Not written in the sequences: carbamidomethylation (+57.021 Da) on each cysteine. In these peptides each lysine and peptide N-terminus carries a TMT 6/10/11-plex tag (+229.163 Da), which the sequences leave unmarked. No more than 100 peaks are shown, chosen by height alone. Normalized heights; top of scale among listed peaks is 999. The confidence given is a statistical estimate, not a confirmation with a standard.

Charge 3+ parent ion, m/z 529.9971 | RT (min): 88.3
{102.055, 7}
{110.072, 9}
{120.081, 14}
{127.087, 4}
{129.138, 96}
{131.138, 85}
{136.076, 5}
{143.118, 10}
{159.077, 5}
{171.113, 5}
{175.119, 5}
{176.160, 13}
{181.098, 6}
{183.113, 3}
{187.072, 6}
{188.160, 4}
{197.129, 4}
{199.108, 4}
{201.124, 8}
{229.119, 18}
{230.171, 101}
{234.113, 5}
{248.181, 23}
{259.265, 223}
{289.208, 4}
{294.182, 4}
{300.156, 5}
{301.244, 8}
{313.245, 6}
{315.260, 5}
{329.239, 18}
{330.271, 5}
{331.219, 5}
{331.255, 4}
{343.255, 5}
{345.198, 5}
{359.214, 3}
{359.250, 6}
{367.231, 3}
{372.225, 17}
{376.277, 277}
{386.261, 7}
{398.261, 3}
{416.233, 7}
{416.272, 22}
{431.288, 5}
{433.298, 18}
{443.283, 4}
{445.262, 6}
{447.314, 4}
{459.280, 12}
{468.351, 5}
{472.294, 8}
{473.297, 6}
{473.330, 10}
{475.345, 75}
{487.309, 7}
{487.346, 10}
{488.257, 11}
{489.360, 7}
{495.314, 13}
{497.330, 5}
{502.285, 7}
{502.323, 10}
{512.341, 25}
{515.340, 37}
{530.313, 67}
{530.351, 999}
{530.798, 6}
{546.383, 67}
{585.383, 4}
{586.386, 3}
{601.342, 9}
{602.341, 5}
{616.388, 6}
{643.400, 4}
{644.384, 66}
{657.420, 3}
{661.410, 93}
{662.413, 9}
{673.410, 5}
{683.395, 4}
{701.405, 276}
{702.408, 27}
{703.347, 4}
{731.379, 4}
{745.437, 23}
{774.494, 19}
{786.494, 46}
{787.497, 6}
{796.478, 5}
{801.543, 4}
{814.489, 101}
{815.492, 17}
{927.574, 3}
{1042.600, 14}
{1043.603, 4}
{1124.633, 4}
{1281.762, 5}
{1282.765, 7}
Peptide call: VSVEGIIDAVK
Probability: 0.99
Elemental formula: C66[13C]8H128N14[15N]2O21; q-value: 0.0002; Precursor neutral mass: 1586.969 Da
Explained peaks: 102.055 [Imm-E] | 129.138 [reporter] | 131.138 [reporter] | 143.118 [internal GI-CO] | 159.077 [internal EG-CO] | 171.113 [internal GI] | 187.072 [internal EG] | 201.124 [internal VE-CO] | 229.119 [internal VE] | 230.171 [intact tag] | 300.156 [internal EGI] | 301.244 [a1] | 329.239 [b1] | 359.250 [y1-NH3] | 376.277 [y1] | 398.261 [b2-H2O] | 416.272 [b2] | 475.345 [y2] | 487.346 [a3] | 497.330 [b3-H2O] | 515.340 [b3] | 546.383 [y3] | 616.388 [a4] | 643.400 [y4-H2O] | 644.384 [b4] | 661.410 [y4] | 662.413 [y4 iso1] | 673.410 [a5] | 683.395 [b5-H2O] | 701.405 [b5] | 702.408 [b5 iso1] | 774.494 [y5] | 786.494 [a6] | 787.497 [a6 iso1] | 796.478 [b6-H2O] | 814.489 [b6] | 815.492 [b6 iso1] | 927.574 [b7] | 1042.600 [b8] | 1043.603 [b8 iso1]

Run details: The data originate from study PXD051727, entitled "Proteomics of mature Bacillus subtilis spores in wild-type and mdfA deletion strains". Sample origin: Bacillus subtilis PY79. The sample: strain: PY79; material: mature spores; extract: high pH reversed-phase peptide fraction; fraction: 4. Digestion: trypsin. Instrument | Orbitrap Fusion.